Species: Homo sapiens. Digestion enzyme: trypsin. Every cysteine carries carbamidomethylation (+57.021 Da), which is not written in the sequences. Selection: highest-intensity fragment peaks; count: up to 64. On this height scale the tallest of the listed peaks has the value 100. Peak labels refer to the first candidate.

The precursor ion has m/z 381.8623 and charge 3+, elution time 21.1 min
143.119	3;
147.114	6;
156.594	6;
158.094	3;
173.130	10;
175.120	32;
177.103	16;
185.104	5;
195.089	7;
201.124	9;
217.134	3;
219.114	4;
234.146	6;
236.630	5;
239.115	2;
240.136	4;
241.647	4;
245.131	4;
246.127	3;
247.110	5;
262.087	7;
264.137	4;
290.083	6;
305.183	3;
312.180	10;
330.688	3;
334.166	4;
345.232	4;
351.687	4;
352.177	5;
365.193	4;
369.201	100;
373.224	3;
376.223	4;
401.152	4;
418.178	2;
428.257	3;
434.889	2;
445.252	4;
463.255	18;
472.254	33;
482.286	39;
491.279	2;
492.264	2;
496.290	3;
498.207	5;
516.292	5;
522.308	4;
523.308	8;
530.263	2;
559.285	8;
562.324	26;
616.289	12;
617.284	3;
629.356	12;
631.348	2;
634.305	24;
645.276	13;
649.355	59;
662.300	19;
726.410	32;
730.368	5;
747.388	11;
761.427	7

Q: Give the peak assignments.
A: y(1) +R = 175.120, y(2) +H = 312.180, y(2)²⁺ = 156.594, y(3) +G = 369.201, y(3)²⁺ = 185.104, y(4) +L = 482.286, y(4)²⁺ = 241.647, y(5) +F = 629.356, y(6) +P = 726.410, b(2) +CE = 290.083, b(3) +K = 418.178, b(5) +PF = 662.300, y(1)-NH3 = 158.094, y(3)-NH3 = 352.177, b(3)-NH3 = 401.152, b(4)-NH3 = 498.207, b(5)-NH3 = 645.276, a(2) = 262.087, a(5) = 634.305, GH internal = 195.089, PF-CO internal = 217.134, PF internal = 245.131, KPF internal = 373.224

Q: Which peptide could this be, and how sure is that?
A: CEKPFLGHR
Estimated confidence: near certain
Competing matches: none in contention

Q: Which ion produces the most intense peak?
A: m/z 369.201 is labelled y(3), which refers to the last 3 residues (GHR), charge 1+.